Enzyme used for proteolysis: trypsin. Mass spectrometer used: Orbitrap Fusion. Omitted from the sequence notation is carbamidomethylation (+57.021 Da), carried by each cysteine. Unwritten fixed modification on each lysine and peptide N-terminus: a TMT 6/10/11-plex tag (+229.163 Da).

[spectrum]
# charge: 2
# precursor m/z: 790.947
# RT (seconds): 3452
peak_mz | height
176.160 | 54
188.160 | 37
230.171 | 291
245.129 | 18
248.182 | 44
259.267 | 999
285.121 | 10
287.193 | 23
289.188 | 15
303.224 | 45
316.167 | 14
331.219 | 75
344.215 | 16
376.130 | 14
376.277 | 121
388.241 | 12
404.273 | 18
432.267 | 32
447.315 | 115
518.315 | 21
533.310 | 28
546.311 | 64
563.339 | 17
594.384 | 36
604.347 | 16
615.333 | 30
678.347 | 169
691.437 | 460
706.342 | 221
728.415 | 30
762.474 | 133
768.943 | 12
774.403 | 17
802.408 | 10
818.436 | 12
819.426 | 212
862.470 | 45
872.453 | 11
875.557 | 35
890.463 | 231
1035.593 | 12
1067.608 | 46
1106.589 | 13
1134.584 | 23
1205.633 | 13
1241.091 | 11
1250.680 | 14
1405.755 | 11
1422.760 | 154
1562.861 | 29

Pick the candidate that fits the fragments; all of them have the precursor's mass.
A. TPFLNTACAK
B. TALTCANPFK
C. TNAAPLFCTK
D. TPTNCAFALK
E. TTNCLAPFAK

E (TTNCLAPFAK). For the b and y ions, the match counts are 6 for A, 4 for B, 5 for C, 4 for D and 16 for E.

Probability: 0.99
Peak identities: 230.17 tag ion, 245.13 int PF, 303.22 a1, 316.17 int APF, 331.22 b1, 376.13 int TNC, 376.28 y1, 404.27 a2, 432.27 b2, 447.32 y2, 518.32 a3, 546.31 b3, 594.38 y3, 678.35 a4, 691.44 y4, 706.34 b4, 762.47 y5, 802.41 b5-17, 819.43 b5, 862.47 a6, 872.45 b6-18, 875.56 y6, 890.46 b6, 1035.59 y7, 1106.59 a8, 1134.58 b8, 1205.63 b9, 1250.68 y9